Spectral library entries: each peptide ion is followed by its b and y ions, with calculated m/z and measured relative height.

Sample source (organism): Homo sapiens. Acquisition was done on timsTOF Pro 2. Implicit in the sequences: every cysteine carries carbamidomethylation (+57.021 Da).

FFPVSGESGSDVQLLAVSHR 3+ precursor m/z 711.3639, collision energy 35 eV
399.210 | 43 y3; 498.278 | 59 y4; 569.315 | 53 y5; 569.322 | 46 y10++; 612.838 | 90 y11++;
641.349 | 78 y12++; 682.399 | 72 y6; 749.386 | 85 y14++; 795.484 | 54 y7; 821.413 | 56 y16++;
870.947 | 100 y17++; 919.474 | 75 y18++; 923.542 | 77 y8; 1022.611 | 47 y9

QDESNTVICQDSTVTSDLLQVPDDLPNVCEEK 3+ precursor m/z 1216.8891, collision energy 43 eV
373.135 | 95 b3; 438.200 | 37 y7++; 574.210 | 81 b5; 658.295 | 95 y11++; 664.297 | 98 y5;
707.830 | 48 y12++; 774.326 | 55 b7; 875.393 | 43 y7; 887.411 | 20 b8; 988.477 | 100 y8;
1036.496 | 35 y18++; 1047.441 | 37 b9; 1218.531 | 90 y10; 1315.583 | 56 y11; 1542.710 | 49 y13

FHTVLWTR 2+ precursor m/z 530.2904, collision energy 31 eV
285.135 | 100 b2; 462.246 | 53 y3; 575.330 | 41 y4; 598.335 | 59 b5; 674.398 | 67 y5;
775.446 | 92 y6

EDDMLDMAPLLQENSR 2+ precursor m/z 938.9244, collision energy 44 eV
245.077 | 86 b2; 360.104 | 55 b3; 376.194 | 100 y3; 491.144 | 59 b4; 604.228 | 73 b5;
633.295 | 89 y5; 719.255 | 32 b6; 746.379 | 76 y6; 850.296 | 35 b7; 921.333 | 41 b8;
956.516 | 49 y8; 1027.553 | 54 y9; 1158.594 | 14 y10; 1273.620 | 69 y11; 1386.705 | 52 y12

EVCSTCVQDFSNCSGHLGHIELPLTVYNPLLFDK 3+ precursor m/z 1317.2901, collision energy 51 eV
262.140 | 72 y2; 409.208 | 100 y3; 522.292 | 74 y4; 577.229 | 40 b5; 732.429 | 40 y6;
836.328 | 61 b7; 956.533 | 85 y16++; 1041.585 | 85 y18++; 1532.872 | 35 y13; 1557.771 | 37 y27++

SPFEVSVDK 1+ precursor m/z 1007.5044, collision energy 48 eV
448.240 | 100 y4; 461.203 | 57 b4; 547.309 | 54 y5; 560.271 | 70 b5; 647.304 | 31 b6;
676.351 | 64 y6; 823.420 | 51 y7; 861.399 | 47 b8

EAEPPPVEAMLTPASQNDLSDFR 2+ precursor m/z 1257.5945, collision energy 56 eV
322.187 | 100 y2; 524.246 | 76 y4; 720.356 | 59 b7; 752.357 | 9 y6; 849.399 | 94 b8;
1051.476 | 22 b10; 1249.581 | 81 y11; 1265.608 | 17 b12; 1350.628 | 16 y12; 1594.753 | 9 y14

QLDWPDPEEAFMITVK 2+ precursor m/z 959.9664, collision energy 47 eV
347.229 | 55 y3; 357.177 | 77 b3; 460.313 | 100 y4; 543.256 | 61 b4; 591.353 | 71 y5;
938.502 | 35 y8; 1279.624 | 33 y11; 1376.677 | 52 y12

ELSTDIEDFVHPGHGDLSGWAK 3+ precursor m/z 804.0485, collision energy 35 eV
243.134 | 24 b2; 330.166 | 12 b3; 404.229 | 20 y3; 431.214 | 17 b4; 461.251 | 28 y4;
514.251 | 41 y10++; 546.241 | 46 b5; 548.283 | 14 y5; 562.778 | 63 y11++; 631.307 | 59 y12++;
659.325 | 22 b6; 661.367 | 42 y6; 680.841 | 20 y13++; 754.376 | 29 y14++; 776.394 | 29 y7;
788.367 | 20 b7; 789.365 | 36 b14++; 811.889 | 72 y15++; 817.876 | 16 b15++; 833.415 | 40 y8;
876.410 | 100 y16++; 903.394 | 14 b8; 932.952 | 55 y17++; 970.474 | 12 y9; 990.466 | 67 y18++;
1003.958 | 37 b19++; 1027.496 | 7 y10; 1040.990 | 40 y19++; 1084.506 | 74 y20++; 1124.548 | 24 y11;
1141.048 | 10 y21++; 1149.531 | 7 b10; 1261.607 | 16 y12; 1286.590 | 12 b11; 1440.664 | 11 b13

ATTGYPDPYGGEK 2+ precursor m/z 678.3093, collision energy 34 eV
494.225 | 42 b5; 553.262 | 71 y5; 650.314 | 100 y6; 765.341 | 51 y7; 862.394 | 65 y8;
1082.479 | 68 y10; 1183.527 | 53 y11

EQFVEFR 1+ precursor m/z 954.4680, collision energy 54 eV
405.177 | 35 b3; 504.245 | 34 b4; 550.298 | 46 y4; 633.288 | 37 b5; 780.356 | 100 b6;
825.425 | 23 y6

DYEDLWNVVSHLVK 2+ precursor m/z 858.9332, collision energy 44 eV
408.140 | 100 b3; 523.167 | 94 b4; 583.356 | 56 y5; 636.251 | 36 b5; 682.425 | 54 y6;
781.493 | 42 y7; 895.536 | 52 y8; 936.373 | 38 b7; 1081.615 | 53 y9; 1309.726 | 46 y11

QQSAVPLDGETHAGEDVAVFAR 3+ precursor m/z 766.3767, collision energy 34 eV
344.156 | 41 b3; 393.224 | 27 y3; 415.194 | 23 b4; 492.293 | 30 y4; 514.262 | 28 b5;
563.330 | 38 y5; 586.296 | 23 y11++; 636.820 | 29 y12++; 662.398 | 25 y6; 696.331 | 19 b14++;
729.852 | 19 y14++; 760.852 | 40 b15++; 777.425 | 16 y7; 787.366 | 34 y15++; 843.908 | 29 y16++;
892.434 | 100 y17++; 941.968 | 37 y18++; 963.489 | 12 y9; 977.487 | 38 y19++; 1021.003 | 44 y20++;
1034.526 | 52 y10; 1401.676 | 19 y13